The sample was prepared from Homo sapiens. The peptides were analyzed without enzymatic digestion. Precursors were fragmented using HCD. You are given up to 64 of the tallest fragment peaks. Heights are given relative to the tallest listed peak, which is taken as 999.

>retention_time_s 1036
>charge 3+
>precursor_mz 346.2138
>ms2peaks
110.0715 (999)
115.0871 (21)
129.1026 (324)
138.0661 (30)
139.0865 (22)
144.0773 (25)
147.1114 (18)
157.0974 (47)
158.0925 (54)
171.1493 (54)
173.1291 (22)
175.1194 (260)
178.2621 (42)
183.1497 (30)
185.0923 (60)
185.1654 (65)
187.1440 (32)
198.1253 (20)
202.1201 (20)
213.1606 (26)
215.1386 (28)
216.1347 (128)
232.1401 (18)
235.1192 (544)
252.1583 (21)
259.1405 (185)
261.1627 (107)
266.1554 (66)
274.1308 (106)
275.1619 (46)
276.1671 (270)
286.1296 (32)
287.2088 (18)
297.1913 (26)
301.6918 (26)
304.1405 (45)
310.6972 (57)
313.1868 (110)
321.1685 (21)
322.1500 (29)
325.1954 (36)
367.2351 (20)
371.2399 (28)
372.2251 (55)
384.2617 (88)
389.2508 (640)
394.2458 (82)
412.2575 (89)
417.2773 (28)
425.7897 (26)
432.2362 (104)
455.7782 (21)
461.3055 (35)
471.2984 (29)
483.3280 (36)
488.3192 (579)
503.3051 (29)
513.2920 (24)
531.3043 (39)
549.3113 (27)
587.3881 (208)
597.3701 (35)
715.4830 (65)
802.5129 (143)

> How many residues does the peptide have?
Residues: 9.

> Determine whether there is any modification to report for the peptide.
Nope.

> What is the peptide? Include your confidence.
HPSKVVITR [confident]

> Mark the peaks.
immonium H 110.0715, internal PS-CO 157.0974, y1-NH3 158.0925, y1 175.1194, internal PS 185.0923, internal VI-CO 185.1654, internal IT-CO 187.1440, internal SK-H2O 198.1253, internal VI 213.1606, internal IT 215.1386, internal SK 216.1347, b2 235.1192, y2-NH3 259.1405, b5-H2O^2+ 266.1554, b5^2+ 275.1619, y2 276.1671, b3-H2O 304.1405, internal PSK 313.1868, b3 322.1500, y3-H2O 371.2399, y3-NH3 372.2251, y3 389.2508, internal PSKV 412.2575, b4-H2O 432.2362, y4 488.3192, b5-H2O 531.3043, b5 549.3113, y5 587.3881, y6 715.4830, y7 802.5129

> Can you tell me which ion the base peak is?
The signal at m/z 110.0715 corresponds to immonium H, namely the immonium ion of histidine.